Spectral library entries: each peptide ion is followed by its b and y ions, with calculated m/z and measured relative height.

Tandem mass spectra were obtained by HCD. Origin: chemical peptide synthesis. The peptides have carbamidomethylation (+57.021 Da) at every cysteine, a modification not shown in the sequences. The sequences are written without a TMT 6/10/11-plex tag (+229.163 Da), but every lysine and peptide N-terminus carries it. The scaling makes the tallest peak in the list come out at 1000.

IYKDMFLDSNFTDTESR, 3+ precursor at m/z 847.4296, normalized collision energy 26
- 175.119:170 y1+
- 262.151:410 y2+
- 343.254:210 b1+
- 391.194:30 y3+
- 432.291:60 b3++
- 489.805:1000 b4++
- 492.241:580 y4+
- 506.318:60 b2+
- 555.325:330 b5++
- 607.268:60 y5+
- 628.859:360 b6++
- 685.401:210 b7++
- 708.316:130 y6+
- 742.915:770 b8++
- 786.431:150 b9++
- 843.452:270 b10++
- 855.384:110 y7+
- 863.576:20 b3+
- 916.987:120 b11++
- 967.510:50 b12++
- 969.427:70 y8+
- 978.602:60 b4+
- 1017.986:40 y15++
- 1025.024:280 b13++
- 1056.459:580 y9+
- 1075.548:30 b14++
- 1099.517:230 y16++
- 1109.643:20 b5+
- 1140.069:80 b15++
- 1171.486:250 y10+
- 1183.585:140 b16++
- 1256.711:50 b6+
- 1284.570:150 y11+
- 1369.795:20 b7+
- 1431.639:90 y12+
- 1562.679:200 y13+
- 1677.706:50 y14+

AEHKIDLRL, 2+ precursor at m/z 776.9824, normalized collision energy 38
- 288.203:340 y2+
- 301.207:50 b1+
- 401.287:1000 y3+
- 430.250:120 b2+
- 462.787:30 b4++
- 516.314:20 y4+
- 562.361:40 y7++
- 567.309:50 b3+
- 576.843:170 b6++
- 626.882:10 y8++
- 629.398:20 y5+
- 633.385:20 b7++
- 711.435:120 b8++
- 924.567:50 b4+
- 986.656:20 y6+
- 1037.651:30 b5+
- 1123.715:50 y7+
- 1152.678:540 b6+
- 1252.757:30 y8+

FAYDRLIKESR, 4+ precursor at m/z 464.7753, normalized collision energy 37
- 175.119:440 y1+
- 262.151:1000 y2+
- 374.729:260 y4++
- 377.239:410 b1+
- 377.578:550 y7+++
- 391.194:70 y3+
- 431.271:480 y5++
- 441.737:330 b5++
- 448.276:790 b2+
- 487.813:570 y6++
- 489.303:150 b8+++
- 493.954:140 y10+++
- 498.279:60 b6++
- 532.317:500 b9+++
- 554.821:40 b7++
- 561.327:370 b10+++
- 565.864:50 y7++
- 611.339:330 b3+
- 704.909:80 y9++
- 726.366:640 b4+
- 740.428:160 y10++
- 748.451:40 y4+

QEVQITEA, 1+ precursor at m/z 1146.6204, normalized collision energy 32
- 358.229:230 b1+
- 487.271:630 b2+
- 586.340:540 b3+
- 714.398:1000 b4+
- 827.482:440 b5+
- 928.530:190 b6+
- 1057.573:160 b7+

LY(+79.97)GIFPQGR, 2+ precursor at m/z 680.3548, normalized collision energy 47
- 175.119:1000 y1+
- 229.130:10 y4++
- 232.140:520 y2+
- 343.254:780 b1+
- 360.199:100 y3+
- 457.252:870 y4+
- 586.284:340 b2+
- 604.320:230 y5+
- 643.305:830 b3+
- 717.404:50 y6+
- 756.389:470 b4+
- 774.426:130 y7+
- 903.458:130 b5+
- 1017.455:40 y8+